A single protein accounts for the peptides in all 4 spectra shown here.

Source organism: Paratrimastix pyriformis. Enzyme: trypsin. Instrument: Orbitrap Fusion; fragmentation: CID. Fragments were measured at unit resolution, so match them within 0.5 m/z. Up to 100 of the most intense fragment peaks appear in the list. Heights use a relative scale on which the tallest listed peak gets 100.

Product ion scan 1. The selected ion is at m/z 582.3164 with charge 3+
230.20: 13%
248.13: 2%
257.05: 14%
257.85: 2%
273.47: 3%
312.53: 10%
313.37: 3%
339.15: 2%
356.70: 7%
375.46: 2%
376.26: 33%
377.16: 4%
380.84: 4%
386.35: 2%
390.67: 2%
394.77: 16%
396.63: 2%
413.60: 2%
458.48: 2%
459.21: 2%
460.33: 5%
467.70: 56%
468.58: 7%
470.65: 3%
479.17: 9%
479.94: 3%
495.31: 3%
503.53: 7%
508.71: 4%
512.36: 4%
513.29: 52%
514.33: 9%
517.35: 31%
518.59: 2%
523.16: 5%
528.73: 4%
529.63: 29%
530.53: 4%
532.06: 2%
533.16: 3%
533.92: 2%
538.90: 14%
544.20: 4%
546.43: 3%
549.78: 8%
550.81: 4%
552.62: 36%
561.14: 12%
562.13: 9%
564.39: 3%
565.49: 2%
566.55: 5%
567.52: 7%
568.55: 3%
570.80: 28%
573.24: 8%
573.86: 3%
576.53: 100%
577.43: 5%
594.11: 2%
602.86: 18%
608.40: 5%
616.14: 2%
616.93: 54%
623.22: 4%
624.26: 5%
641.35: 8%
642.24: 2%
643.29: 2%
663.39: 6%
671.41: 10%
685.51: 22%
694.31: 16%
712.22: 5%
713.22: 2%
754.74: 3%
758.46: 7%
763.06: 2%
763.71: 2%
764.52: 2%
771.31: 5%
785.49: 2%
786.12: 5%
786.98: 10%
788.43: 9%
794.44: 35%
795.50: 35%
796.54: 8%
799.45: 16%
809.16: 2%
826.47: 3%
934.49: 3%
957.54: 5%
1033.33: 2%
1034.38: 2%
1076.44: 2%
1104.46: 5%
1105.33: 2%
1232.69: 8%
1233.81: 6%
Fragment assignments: 257.05 = y2++, 376.26 = y1, 377.16 = y1 M+1, 386.35 = b1, 394.77 = b4++ or y8-H2O+++, 460.33 = b5++, 479.17 = y6++, 513.29 = y2, 514.33 = y2 M+1, 517.35 = b6++, 546.43 = b2, 552.62 = b7++, 576.53 = precursor-H2O+++, 616.93 = b8++, 671.41 = y9-H2O++, 685.51 = b9++, 694.31 = y4-H2O, 788.43 = b4, 826.47 = y5, 957.54 = y6, 1104.46 = b7, 1105.33 = b7 M+1, 1232.69 = b8, 1233.81 = b8 M+1
Top hit: [+229.1629]-RC[+57.0215]LEMNAQHK[+229.1629]
Estimated confidence: 99%

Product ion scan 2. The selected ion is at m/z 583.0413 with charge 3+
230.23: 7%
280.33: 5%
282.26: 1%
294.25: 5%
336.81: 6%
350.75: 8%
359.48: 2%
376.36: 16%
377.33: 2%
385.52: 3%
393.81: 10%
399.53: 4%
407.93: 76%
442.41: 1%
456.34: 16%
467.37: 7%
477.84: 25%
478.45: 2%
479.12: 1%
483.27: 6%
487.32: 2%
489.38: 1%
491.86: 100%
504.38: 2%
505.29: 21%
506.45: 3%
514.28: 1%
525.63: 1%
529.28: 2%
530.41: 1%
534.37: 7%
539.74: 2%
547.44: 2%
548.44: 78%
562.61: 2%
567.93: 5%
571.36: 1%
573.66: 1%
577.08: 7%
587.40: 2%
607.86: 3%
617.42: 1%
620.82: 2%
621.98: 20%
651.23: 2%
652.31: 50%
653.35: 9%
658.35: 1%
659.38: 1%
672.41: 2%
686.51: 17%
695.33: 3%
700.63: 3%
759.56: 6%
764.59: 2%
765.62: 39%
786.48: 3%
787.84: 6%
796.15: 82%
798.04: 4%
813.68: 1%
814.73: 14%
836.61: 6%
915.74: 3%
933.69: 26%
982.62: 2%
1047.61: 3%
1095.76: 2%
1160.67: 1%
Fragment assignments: 376.36 = y1, 377.33 = y1 M+1, 407.93 = b3++, 456.34 = b4++, 467.37 = y6++, 487.32 = y2-H2O, 491.86 = b5++, 505.29 = y2, 506.45 = y2 M+1, 548.44 = b6++, 587.40 = b1, 621.98 = b7++, 652.31 = y3, 653.35 = y3 M+1, 686.51 = b8++, 700.63 = b2, 765.62 = y4, 814.73 = b3, 836.61 = y5, 933.69 = y6, 982.62 = b5, 1047.61 = y7, 1095.76 = b6
Top hit: [+229.1629]-K[+229.1629]LNPALFEK[+229.1629]
Estimated confidence: 99%

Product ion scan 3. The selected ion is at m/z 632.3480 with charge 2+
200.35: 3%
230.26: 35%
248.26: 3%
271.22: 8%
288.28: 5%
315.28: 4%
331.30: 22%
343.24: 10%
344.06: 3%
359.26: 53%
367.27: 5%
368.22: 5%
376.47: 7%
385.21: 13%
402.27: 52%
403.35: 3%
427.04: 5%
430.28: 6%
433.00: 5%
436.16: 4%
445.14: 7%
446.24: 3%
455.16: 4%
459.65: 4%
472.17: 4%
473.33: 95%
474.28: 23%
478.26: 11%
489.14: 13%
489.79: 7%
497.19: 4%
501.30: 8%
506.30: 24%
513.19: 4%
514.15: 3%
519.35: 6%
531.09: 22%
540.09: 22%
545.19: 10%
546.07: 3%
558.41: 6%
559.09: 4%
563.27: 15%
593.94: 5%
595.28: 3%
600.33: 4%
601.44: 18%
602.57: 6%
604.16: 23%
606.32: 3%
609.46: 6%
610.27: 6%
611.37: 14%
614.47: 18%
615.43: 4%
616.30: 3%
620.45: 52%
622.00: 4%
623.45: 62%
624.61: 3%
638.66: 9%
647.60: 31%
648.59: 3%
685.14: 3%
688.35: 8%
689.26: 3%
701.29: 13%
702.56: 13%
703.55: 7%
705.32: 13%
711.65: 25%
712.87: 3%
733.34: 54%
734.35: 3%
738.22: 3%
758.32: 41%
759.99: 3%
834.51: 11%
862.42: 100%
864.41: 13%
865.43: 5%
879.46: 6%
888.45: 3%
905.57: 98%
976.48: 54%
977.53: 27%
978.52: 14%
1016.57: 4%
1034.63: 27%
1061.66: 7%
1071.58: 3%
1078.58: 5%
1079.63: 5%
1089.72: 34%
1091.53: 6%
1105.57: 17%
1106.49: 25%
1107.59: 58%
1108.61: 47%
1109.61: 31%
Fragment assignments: 271.22 = y2-NH3, 288.28 = y2, 331.30 = a1, 359.26 = b1, 385.21 = y3-NH3, 402.27 = y3, 403.35 = y3 M+1, 478.26 = a2, 506.30 = b2, 531.09 = y4, 545.19 = b3-H2O, 546.07 = b3-H2O M+1, 563.27 = b3, 620.45 = b4, 623.45 = precursor-H2O++, 701.29 = y6, 733.34 = b5, 734.35 = b5 M+1, 758.32 = y7, 834.51 = a6, 862.42 = b6, 888.45 = y8-NH3, 905.57 = y8, 976.48 = b7, 977.53 = b7 M+1, 1071.58 = b8-H2O, 1089.72 = b8
Top hit: [+229.1629]-EFGGLENLR
Estimated confidence: 99%

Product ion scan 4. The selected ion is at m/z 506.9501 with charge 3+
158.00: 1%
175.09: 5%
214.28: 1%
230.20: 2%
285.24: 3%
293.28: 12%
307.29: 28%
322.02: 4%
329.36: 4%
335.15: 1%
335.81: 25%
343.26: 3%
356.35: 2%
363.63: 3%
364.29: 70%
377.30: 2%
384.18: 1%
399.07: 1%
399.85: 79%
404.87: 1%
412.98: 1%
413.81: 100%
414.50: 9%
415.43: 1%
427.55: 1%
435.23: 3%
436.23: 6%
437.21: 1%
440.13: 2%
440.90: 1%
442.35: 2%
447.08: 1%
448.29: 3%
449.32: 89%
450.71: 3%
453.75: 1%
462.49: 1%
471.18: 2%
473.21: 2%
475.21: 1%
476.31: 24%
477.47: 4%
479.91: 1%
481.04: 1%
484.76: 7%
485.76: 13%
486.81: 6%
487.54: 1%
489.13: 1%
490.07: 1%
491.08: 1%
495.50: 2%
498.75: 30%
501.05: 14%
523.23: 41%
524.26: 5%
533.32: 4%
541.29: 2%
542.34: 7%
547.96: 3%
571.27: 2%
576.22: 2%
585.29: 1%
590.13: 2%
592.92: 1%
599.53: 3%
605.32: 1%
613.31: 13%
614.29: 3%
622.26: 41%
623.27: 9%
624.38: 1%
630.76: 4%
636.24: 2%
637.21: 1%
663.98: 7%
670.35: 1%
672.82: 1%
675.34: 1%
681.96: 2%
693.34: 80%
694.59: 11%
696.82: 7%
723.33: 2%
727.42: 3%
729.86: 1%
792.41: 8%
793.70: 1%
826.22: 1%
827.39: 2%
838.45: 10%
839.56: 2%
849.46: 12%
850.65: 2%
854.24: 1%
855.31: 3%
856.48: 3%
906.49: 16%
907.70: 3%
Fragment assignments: 175.09 = y1, 307.29 = b3++, 329.36 = b1, 335.81 = b4++, 364.29 = b5++, 413.81 = b6++, 436.23 = y3, 437.21 = y3 M+1, 448.29 = a2, 449.32 = b7++, 476.31 = b2, 477.47 = b2 M+1, 498.75 = b8++, 501.05 = precursor-H2O+++, 523.23 = y4, 524.26 = y4 M+1, 542.34 = b9++, 599.53 = b10++, 613.31 = b3, 614.29 = b3 M+1, 622.26 = y5, 623.27 = y5 M+1, 693.34 = y6, 727.42 = b5, 792.41 = y7, 849.46 = y8, 850.65 = y8 M+1, 906.49 = y9
Top hit: [+229.1629]-VFHGGVAVSNFR
Estimated confidence: 99%

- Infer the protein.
  ornithine carbamoyltransferase (PAPYR_676, M4QW99).

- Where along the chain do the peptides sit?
  KLNPALFEK (29-37), VFHGGVAVSNFR (72-83), EFGGLENLR (194-202), RCLEMNAQHK (313-322).

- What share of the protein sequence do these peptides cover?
  They cover 40 of 412 residues (10%).